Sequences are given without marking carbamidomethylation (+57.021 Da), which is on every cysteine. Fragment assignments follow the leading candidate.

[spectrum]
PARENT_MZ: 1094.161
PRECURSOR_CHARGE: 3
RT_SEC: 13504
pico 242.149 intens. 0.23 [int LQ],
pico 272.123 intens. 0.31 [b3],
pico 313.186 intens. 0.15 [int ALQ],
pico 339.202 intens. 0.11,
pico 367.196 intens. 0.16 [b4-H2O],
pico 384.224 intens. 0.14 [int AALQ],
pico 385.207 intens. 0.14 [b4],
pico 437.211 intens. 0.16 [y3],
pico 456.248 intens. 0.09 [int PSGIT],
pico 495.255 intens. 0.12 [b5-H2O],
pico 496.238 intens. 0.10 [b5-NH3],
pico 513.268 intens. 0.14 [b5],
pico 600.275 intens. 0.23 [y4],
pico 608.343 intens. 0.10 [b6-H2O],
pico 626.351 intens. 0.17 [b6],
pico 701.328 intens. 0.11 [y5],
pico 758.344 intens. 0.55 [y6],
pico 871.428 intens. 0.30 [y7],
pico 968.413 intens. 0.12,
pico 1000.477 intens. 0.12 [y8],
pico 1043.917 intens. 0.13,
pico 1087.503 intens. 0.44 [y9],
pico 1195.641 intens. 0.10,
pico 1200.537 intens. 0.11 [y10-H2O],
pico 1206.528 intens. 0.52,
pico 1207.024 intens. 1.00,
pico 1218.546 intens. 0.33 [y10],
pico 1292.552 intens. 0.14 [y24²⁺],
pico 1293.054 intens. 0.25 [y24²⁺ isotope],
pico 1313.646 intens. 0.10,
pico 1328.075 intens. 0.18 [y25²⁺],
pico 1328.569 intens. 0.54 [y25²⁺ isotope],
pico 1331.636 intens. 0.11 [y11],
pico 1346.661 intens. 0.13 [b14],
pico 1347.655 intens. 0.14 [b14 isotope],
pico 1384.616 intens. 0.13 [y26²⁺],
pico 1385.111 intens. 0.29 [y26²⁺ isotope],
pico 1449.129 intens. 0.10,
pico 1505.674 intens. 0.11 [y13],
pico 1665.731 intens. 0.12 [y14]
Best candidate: EAALQIAGDPSGITPGDCSSLMSEIGTYFDR and a sodium ion in place of a proton (+21.982 Da), position not fixed by the fragments (0.90)
Observed mass: 3279.461 Da

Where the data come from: Sampled organism(s): Phormidium sp. OSCR. Experimental condition: material: cell pellet; treatment: 13C-bicarbonate (2% 13C); setting: stirred photobioreactor, 16:8 h light:dark. Proteins were proteolysed with trypsin. How were the spectra acquired? On Q Exactive, using HCD.